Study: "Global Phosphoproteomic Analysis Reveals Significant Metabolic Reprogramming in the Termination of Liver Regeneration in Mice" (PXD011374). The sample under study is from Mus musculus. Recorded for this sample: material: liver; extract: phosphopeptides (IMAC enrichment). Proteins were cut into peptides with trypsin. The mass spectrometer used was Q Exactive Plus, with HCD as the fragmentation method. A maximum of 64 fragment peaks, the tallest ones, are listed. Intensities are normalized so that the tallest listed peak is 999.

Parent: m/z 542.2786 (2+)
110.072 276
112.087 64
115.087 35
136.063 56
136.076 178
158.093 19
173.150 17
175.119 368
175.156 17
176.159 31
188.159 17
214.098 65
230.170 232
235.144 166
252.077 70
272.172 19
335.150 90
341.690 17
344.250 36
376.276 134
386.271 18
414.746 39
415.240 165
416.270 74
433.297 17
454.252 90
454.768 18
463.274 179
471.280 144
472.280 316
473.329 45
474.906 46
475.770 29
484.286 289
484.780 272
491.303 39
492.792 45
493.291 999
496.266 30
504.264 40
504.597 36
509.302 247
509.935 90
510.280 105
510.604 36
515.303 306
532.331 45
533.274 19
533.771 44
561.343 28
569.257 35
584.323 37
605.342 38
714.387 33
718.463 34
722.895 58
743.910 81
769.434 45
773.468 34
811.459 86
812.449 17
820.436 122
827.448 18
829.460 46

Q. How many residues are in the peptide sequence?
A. Number of residues: 7.

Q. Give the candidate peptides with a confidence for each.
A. (tmt)-GLDS(ph)ARR, 90%

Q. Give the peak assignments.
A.
* 493.291 = precursor-98(2+)
* 175.119 = y1
* 515.303 = b3
* 230.170 = whole tag
* 471.280 = y4-98
* 811.459 = b6-98
* 112.087 = imm. R-17
* 533.771 = precursor-17(2+)
* 584.323 = b4-98
* 569.257 = y4
* 158.093 = y1-17
* 533.274 = precursor-18(2+)